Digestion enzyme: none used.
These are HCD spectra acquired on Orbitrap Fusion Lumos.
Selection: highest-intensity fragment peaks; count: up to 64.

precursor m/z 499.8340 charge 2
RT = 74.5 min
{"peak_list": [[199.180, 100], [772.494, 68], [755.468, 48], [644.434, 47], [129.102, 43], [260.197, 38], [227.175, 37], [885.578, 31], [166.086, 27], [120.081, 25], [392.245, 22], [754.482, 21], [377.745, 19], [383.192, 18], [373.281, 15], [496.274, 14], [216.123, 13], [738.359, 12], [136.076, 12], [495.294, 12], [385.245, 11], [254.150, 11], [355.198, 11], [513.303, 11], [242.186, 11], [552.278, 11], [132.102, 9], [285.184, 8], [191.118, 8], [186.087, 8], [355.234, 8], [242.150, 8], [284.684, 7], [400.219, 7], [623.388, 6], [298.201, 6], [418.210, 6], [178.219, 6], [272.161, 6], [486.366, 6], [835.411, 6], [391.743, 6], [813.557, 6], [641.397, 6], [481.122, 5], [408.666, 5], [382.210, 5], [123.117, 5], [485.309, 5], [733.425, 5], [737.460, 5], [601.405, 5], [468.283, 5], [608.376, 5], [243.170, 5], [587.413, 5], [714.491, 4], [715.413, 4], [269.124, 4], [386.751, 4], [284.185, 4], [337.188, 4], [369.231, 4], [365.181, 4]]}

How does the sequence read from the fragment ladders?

With m/z 499.8340 and charge 2+, the precursor has a neutral mass of 997.653 Da.

y series, read from the C-terminus, beginning at water plus a proton (19.018):
y1 132.102: +113.084 = L/I
y2 260.197: +128.095 = K
y3 373.281: +113.084 = L/I
y4 486.366: +113.085 = L/I
y5 587.413: +101.047 = T
y6 644.434: +57.021 = G
y7 772.494: +128.060 = Q
y8 885.578: +113.084 = L/I
Delta mass, final y ion to intact peptide (MH+): 113.08 = L/I

b ladder, read from the N-terminal end, beginning with a proton (1.007):
b2 227.175: +226.168 = tentatively L/I + L/I
b3 355.234: +128.059 = Q
b5 513.303: +158.069 = perhaps A + S, or G + T (order unknown)

The matching sequence is LLQGTLLKI, which has a calculated mass of 997.654 Da. The steps do not tell L from I, so the letters chosen there are not shown by the ladders.

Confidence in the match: 0.99
Marked peaks: 132.102 [y1], 260.197 [y2], 373.281 [y3], 486.366 [y4], 587.413 [y5], 644.434 [y6], 772.494 [y7], 386.751 [y7 2+], 885.578 [y8], 227.175 [b2], 355.234 [b3], 513.303 [b5], 242.186 [y2-H2O], 243.170 [y2-NH3], 754.482 [y7-H2O], 755.468 [y7-NH3], 377.745 [y7-H2O 2+], 495.294 [b5-H2O], 496.274 [b5-NH3], 608.376 [b6-H2O], 199.180 [a2], 485.309 [a5], 186.087 [internal QG], 242.150 [internal LQ], 254.150 [internal GTL-H2O], 272.161 [internal GTL], 385.245 [internal GTLL], 400.219 [internal LQGT]